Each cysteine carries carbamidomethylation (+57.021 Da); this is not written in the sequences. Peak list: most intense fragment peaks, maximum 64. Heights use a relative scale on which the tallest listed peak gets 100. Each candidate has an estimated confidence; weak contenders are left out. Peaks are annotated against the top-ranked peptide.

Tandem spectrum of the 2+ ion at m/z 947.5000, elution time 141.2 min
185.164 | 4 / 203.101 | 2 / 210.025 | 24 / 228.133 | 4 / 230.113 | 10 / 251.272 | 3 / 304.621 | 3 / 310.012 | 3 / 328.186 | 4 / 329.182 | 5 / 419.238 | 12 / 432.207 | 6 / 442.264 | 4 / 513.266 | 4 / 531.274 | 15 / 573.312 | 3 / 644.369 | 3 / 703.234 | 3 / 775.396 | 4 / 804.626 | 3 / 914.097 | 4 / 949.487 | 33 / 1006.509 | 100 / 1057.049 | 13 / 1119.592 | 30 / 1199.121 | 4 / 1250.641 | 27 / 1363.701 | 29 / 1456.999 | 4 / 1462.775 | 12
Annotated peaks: 419.238 -> y3 +PFR; 949.487 -> y9; 1006.509 -> y10 +G; 1119.592 -> y11 +I; 1250.641 -> y12 +M; 1363.701 -> y13 +I; 1462.775 -> y14 +V; 203.101 -> b2 +TT; 432.207 -> b4 +TQ; 531.274 -> b5 +V; 644.369 -> b6 +I; 775.396 -> b7 +M; 513.266 -> b5-H2O; 228.133 -> int QV; 230.113 -> int TQ; 329.182 -> int TQV; 442.264 -> int TQVI
Proposed peptide: TTTQVIMIGPGTGFAPFR
Est. probability: 0.90
Other candidates: -
Theoretical neutral mass: 1892.9819 Da | Error: +1.9 ppm | Species: Caenorhabditis elegans | Observed mass: 1892.985 Da | Order not fixed by the main ion series: T3-Q4, P10-A15, P16-R18

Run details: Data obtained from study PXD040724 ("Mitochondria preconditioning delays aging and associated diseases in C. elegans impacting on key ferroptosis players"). Species sampled: Caenorhabditis elegans. Sample details: material: whole worms; extract: tryptic digest of worm lysate. Proteins were proteolysed with trypsin. Instrument of acquisition: Q Exactive.